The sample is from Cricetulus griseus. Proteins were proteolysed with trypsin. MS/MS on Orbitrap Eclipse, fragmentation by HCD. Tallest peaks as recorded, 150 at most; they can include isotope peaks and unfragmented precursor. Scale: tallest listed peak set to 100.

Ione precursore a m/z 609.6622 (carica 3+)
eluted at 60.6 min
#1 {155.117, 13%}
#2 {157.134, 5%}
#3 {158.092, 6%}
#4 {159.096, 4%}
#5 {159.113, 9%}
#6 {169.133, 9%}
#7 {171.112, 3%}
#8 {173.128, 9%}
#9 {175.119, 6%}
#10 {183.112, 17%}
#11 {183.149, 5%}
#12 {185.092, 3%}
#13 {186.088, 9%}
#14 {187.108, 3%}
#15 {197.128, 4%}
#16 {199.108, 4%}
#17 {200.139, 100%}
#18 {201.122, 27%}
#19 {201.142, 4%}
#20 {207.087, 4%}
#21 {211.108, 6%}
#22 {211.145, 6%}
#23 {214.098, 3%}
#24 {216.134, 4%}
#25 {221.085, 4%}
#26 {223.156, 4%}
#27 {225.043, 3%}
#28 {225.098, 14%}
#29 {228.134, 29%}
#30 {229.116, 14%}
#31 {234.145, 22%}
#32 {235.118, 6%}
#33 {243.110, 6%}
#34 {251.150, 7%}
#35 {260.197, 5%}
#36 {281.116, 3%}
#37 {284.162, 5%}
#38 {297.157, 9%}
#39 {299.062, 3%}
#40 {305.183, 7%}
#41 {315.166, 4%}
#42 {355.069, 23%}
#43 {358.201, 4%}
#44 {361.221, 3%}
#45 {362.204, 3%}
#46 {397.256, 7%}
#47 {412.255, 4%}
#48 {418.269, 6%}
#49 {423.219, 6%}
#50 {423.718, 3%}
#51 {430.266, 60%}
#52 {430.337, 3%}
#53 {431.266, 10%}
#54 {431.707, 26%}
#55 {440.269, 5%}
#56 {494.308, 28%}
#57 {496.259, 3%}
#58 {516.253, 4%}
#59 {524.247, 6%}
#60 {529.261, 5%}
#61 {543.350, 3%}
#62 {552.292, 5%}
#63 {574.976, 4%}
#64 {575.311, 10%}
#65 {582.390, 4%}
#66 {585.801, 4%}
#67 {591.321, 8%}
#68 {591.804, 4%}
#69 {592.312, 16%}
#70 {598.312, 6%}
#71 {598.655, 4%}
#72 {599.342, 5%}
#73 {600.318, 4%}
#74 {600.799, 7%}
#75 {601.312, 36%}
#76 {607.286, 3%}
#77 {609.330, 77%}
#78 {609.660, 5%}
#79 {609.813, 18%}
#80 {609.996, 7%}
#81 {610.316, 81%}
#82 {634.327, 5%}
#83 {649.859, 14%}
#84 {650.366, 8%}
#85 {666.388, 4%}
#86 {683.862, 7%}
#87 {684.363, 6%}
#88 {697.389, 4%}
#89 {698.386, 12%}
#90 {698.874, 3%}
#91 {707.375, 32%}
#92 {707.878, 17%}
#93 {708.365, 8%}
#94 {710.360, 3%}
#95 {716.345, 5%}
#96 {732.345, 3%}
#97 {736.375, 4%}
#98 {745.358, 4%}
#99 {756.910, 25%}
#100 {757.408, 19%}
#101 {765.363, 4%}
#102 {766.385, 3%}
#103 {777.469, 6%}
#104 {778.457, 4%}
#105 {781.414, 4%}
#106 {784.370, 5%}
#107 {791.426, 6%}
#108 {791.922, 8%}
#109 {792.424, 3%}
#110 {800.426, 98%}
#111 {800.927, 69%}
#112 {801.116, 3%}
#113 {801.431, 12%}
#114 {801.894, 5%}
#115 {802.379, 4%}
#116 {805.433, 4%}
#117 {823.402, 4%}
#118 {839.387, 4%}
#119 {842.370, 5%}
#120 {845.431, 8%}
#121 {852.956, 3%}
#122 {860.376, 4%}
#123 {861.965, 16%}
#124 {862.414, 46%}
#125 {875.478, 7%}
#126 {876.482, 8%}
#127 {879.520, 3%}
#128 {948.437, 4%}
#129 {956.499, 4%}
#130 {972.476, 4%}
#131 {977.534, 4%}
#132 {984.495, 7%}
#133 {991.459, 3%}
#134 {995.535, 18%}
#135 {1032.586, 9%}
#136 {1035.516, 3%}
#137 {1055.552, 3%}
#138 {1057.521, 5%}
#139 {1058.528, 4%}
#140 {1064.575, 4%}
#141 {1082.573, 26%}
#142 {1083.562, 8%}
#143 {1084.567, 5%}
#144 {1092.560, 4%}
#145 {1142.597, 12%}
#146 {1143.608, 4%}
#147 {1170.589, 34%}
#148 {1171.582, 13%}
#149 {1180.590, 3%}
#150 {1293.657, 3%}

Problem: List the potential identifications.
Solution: NLSVDTTYRPHIPVSK (confident)

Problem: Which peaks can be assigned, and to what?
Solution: 234.15 (y2+), 430.27 (y4+), 543.35 (y5+), 777.47 (y7+), 599.34 (y10++), 649.86 (y11++), 707.38 (y12++), 756.91 (y13++), 800.43 (y14++), 228.13 (b2+), 315.17 (b3+), 529.26 (b5+), 216.13 (y2-H2O+), 412.26 (y4-H2O+), 791.43 (y14-H2O++), 791.92 (y14-NH3++), 211.11 (b2-NH3+), 297.16 (b3-H2O+), 200.14 (a2+), 609.66 (parent+++), 284.16 (internal PVS), 201.14 (a2+ isotope), 431.27 (y4+ isotope), 610.00 (parent+++ isotope), 650.37 (y11++ isotope), 707.88 (y12++ isotope), 757.41 (y13++ isotope), 792.42 (y14-NH3++ isotope), 800.93 (y14++ isotope), 801.43 (y14++ 2nd isotope)